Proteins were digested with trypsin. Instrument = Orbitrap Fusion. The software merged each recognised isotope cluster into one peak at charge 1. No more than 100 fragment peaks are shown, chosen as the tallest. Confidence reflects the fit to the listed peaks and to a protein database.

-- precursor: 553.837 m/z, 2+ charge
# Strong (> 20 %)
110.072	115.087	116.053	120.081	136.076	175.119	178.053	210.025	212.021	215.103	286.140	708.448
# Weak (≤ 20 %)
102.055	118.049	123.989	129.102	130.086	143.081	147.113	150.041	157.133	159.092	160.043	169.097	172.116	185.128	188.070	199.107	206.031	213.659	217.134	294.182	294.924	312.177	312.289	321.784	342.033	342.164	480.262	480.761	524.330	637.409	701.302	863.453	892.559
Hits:
1. VDALALIVHR: 0.99
Modified residues: none
Chemical formula: C50H87N15O13
Backbone bonds with an ion: 7 of 9
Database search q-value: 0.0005
Neutral mass: 1105.659 Da
Order not shown by the fragments: V1-D2, I7-V8
Peak annotations: y6 708.448, b3 286.140, imm. H 110.072, y1 175.119, b2 215.103, y4 524.330, y5 637.409, y8 892.559, y2 312.177